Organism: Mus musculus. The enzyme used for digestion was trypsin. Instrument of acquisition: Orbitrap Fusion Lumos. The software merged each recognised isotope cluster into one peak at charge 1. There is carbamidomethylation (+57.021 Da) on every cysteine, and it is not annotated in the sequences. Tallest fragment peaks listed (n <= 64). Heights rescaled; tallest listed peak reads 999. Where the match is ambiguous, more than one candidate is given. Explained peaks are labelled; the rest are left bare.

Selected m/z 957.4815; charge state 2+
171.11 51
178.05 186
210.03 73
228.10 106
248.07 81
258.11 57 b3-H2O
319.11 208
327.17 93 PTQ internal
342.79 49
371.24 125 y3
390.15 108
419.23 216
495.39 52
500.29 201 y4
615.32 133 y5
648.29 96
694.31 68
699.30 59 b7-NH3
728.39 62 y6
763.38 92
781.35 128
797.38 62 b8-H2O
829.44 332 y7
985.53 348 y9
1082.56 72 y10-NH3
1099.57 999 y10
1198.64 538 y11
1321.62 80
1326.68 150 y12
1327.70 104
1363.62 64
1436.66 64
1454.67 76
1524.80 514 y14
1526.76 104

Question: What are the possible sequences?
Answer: SSTNPTQVNGVTIDEPVR
Confidence: 99%
Competing matches: nothing close

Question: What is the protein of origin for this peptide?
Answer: Proliferation marker protein Ki-67 (Mki67, E9PVX6), residues 64 to 81.

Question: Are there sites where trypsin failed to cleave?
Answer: No, none.